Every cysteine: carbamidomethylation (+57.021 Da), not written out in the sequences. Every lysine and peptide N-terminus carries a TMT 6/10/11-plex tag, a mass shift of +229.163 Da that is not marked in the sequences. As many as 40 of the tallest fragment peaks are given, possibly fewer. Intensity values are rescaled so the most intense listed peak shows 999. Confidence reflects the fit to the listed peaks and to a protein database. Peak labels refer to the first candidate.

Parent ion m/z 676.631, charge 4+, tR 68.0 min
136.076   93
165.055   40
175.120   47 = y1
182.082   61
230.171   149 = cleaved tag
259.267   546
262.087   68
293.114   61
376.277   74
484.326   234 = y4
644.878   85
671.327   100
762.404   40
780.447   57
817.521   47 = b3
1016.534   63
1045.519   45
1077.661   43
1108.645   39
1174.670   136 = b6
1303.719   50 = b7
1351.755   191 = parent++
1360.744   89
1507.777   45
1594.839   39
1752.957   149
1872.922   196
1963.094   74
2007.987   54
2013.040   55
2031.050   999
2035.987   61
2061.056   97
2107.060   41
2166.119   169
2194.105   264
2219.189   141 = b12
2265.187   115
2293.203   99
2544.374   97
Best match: TKEIEN[Deamidated]EWEQKDPLVR isolated at M+1
Reliability: low, 55%

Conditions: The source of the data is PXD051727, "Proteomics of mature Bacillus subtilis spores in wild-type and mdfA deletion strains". Biological source: Bacillus subtilis PY79. Sample details: strain: PY79; material: mature spores; extract: high pH reversed-phase peptide fraction; fraction: 3. Digestion protease: trypsin. Acquisition instrument: Orbitrap Fusion.